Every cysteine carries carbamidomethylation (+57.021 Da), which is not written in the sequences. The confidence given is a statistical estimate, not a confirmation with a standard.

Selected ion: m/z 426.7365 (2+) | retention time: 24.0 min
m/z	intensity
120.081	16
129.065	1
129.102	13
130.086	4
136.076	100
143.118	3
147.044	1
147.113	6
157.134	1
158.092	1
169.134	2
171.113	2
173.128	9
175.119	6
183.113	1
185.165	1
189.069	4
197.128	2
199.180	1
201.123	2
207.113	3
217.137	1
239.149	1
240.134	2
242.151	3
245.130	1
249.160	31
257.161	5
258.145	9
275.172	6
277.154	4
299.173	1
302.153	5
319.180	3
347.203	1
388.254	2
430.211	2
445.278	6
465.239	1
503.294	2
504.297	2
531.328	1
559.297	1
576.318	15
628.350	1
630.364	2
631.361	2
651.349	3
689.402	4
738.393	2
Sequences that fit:
  YLMGLQK (very strong)
Chemical formula: C39H65N9O10S | Theoretical neutral mass: 851.4575 Da | Mass error: +1.1 ppm | Intensity explained: 76% | Bonds covered: 6 of 6 | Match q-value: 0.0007 | Taxon: Gallus gallus | Order taken from the database: none
Peaks accounted for:
mz,ion
147.11,y1
275.17,y2
388.25,y3
445.28,y4
576.32,y5
689.40,y6
277.15,b2
129.10,y1-18
130.09,y1-17
257.16,y2-18
258.15,y2-17
559.30,y5-17
249.16,a2
143.12,internal-GL-28
171.11,internal-GL
189.07,internal-MG
217.14,internal-LM-28
242.15,internal-LQ
245.13,internal-LM
299.17,internal-GLQ
302.15,internal-LMG
430.21,internal-MGLQ
136.08,immonium Y

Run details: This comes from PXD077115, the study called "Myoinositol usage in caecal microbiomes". Derived from Gallus gallus. Sample details: material: enrichment culture cell pellet from caecal digesta; treatment: 13C-labelled myo-inositol, 1 mM; dose: 1 mM; time: 8 hour incubation; medium: anaerobic minimal medium, 39 °C. Enzyme: trypsin. The instrument was Q Exactive HF, and the fragmentation method was HCD.